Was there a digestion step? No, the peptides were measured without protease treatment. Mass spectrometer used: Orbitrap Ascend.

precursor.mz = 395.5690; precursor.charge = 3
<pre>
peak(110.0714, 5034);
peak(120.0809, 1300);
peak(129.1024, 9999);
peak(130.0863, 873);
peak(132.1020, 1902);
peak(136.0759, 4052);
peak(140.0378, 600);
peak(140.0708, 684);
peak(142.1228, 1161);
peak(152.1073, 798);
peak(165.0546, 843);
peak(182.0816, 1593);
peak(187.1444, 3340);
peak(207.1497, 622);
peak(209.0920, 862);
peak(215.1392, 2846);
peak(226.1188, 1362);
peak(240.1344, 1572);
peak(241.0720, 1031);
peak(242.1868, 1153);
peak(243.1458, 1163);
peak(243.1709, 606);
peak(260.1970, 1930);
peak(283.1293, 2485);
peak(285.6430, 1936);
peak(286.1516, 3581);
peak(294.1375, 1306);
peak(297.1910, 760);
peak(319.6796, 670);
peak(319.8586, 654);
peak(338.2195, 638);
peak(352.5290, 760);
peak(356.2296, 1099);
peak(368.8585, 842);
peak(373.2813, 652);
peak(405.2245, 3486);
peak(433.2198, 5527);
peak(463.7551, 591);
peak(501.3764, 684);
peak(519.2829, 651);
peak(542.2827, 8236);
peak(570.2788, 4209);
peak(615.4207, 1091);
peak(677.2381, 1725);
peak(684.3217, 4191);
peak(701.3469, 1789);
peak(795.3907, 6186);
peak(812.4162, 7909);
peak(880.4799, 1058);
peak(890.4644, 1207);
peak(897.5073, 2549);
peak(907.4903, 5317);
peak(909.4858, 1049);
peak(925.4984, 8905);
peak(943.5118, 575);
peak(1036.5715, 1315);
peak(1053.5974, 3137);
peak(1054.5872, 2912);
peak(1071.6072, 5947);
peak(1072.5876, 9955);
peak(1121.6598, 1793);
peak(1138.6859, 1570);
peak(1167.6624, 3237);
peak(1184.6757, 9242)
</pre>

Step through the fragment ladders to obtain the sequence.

Given a precursor m/z of 395.5690 and a charge of 3+, the neutral mass equals 1183.685 Da.

Series: y; read from: C-terminus; start: water plus a proton (19.018):
y1 132.1020: +113.0842 = L/I
y2 260.1970: +128.0950 = K
y3 373.2813: +113.0843 = L/I
y4 501.3764: +128.0951 = K
y5 615.4207: +114.0443 = N
MH+ minus the last y ion: 569.27 = an open gap

Beginning at a proton (1.007), read the b ions from the N-terminus:
b2 286.1516: +285.1443 = a gap that may be E + R, or V + W (this step gives no order)
b3 433.2198: +147.0682 = F
b4 570.2788: +137.0590 = H
b5 684.3217: +114.0429 = N
b6 812.4162: +128.0945 = K
b7 925.4984: +113.0822 = L/I
b8 1053.5974: +128.0990 = K
From the last b ion to the whole peptide (MH+, less water): 113.08 = L/I

What the steps support is <285.1443>FHNKLKL; they leave the rest open. Read L as L or I.

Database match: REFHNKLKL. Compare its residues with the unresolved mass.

285.1443 = RE (calculated 285.144)
The peptide's calculated mass is 1183.683 Da.

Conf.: 99%
Annotated peaks: 925.4984: b7; 542.2827: a4; 812.4162: b6; 795.3907: b6-NH3; 433.2198: b3; 907.4903: b7-H2O; 110.0714: immonium H; 570.2788: b4; 684.3217: b5; 286.1516: b2; 405.2245: a3; 187.1444: y3++; 1053.5974: b8; 897.5073: a7; 285.6430: b4++; 260.1970: y2; 132.1020: y1; 1036.5715: b8-NH3; 120.0809: immonium F; 243.1458: internal NK; 242.1868: y2-H2O; 356.2296: internal NKL; 615.4207: y5; 501.3764: y4; 373.2813: y3; 243.1709: y2-NH3